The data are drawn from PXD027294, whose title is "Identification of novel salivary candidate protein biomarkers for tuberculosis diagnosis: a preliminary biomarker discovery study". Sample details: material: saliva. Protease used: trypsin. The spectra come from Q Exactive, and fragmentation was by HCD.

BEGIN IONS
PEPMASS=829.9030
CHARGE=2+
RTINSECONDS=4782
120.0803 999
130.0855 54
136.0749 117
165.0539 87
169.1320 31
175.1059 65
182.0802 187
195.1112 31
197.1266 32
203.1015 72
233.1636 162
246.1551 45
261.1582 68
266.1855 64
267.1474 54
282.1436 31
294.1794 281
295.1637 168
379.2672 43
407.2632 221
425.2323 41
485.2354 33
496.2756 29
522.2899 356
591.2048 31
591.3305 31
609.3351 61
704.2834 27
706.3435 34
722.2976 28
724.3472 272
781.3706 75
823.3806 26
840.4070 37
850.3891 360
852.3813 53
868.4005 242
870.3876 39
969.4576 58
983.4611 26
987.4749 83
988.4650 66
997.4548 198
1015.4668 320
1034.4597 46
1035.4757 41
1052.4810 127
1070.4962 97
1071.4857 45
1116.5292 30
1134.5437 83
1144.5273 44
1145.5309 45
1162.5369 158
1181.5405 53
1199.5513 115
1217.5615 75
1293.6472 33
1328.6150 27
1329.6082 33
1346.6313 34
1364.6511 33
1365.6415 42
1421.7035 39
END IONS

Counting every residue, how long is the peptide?
A total of 15 residues.

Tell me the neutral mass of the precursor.
A neutral mass of 1657.791 Da follows from (m/z − 1.00728) × 2.

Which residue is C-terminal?
The residue is tyrosine (Y).

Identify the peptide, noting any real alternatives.
- TTPPVLDSDGSFFLY (confidence 0.99)

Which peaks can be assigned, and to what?
- immonium F, 120.08
- immonium Y, 136.07
- a2, 175.11
- y1, 182.08
- b2, 203.10
- b3-H2O, 282.14
- internal PPV, 294.18
- y2, 295.16
- internal PPVL, 407.26
- b5, 496.28
- internal PPVLD, 522.29
- b10, 983.46
- b11-H2O, 1052.48
- b11, 1070.50
- b12-H2O, 1199.55
- b12, 1217.56
- b13-H2O, 1346.63

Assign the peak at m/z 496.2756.
m/z 496.2756, ion b5, the first 5 residues (TTPPV), charge 1+.

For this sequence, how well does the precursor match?
The calculated m/z comes out at 829.9011, for an error of +2.3 ppm.

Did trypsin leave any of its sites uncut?
None present.

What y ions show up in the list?
y1 and y2.